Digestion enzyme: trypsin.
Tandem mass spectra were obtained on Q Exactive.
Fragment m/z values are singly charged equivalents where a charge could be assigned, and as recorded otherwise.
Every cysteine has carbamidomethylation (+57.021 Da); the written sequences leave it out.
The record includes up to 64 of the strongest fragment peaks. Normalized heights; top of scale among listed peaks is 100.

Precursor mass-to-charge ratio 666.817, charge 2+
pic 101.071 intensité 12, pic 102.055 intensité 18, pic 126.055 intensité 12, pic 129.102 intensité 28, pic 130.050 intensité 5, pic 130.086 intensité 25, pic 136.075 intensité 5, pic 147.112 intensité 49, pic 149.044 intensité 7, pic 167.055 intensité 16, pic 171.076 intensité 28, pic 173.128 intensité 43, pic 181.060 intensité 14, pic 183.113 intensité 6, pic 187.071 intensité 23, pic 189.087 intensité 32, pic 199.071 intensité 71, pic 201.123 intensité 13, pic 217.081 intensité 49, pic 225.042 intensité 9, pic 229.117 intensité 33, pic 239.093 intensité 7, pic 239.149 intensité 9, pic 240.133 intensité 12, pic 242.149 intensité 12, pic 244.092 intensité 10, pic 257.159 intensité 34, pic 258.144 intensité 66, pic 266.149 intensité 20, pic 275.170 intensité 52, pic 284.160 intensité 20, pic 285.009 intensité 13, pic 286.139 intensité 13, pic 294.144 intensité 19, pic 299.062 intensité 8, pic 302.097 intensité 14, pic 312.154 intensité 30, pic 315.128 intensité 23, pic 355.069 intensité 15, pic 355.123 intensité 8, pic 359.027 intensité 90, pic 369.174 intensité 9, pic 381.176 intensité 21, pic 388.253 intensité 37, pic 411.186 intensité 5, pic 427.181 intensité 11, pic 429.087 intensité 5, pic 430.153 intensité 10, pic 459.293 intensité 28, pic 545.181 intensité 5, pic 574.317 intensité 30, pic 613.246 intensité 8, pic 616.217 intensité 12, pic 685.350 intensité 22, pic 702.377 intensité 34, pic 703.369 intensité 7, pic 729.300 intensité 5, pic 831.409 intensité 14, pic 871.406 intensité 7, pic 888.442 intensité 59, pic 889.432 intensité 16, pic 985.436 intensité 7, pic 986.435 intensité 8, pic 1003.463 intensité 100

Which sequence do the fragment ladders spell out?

With a charge of 2+, the precursor at m/z 666.817 amounts to 1331.619 Da as a neutral molecule.

In the y series, reading runs from the C-terminus and begins at water plus a proton (19.018):
y1 147.112: +128.094 = K
y2 275.170: +128.058 = Q
y3 388.253: +113.083 = L/I
y4 459.293: +71.040 = A
y5 574.317: +115.024 = D
y6 702.377: +128.060 = Q
y7 831.409: +129.032 = E
y8 888.442: +57.033 = G
y9 1003.463: +115.021 = D
Mass difference, last y ion to MH+: 329.16 = unidentified residues

Putting the steps together: (329.16 Da)DGEQDALQK. This is not a full sequence. L = Leu or Ile.

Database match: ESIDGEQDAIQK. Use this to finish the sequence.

ESI accounts for the 329.16 gap (calc. 329.159).
Its calculated mass is 1331.620 Da, and the precursor gives 1331.619.

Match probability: 0.99
Matched peaks: Imm-Q (101.071) | a1+ (102.055) | y1-H2O+ (129.102) | y1-NH3+ (130.086) | y1+ (147.112) | int SI-CO (173.128) | int SI-H2O (183.113) | int GE (187.071) | a2+ (189.087) | b2-H2O+ (199.071) | int SI (201.123) | b2+ (217.081) | int ID (229.117) | int IQ (242.149) | int QD (244.092) | y2-H2O+ (257.159) | y2-NH3+ (258.144) | y2+ (275.170) | int IDG (286.139) | int DGE (302.097) | b3-H2O+ (312.154) | int GEQ (315.128) | y3+ (388.253) | b4-H2O+ (427.181) | int DGEQ (430.153) | y4+ (459.293) | y5+ (574.317) | b6-H2O+ (613.246) | y6-NH3+ (685.350) | y6+ (702.377) | y7+ (831.409) | y8-NH3+ (871.406) | y8+ (888.442) | y9-NH3+ (986.435) | y9+ (1003.463)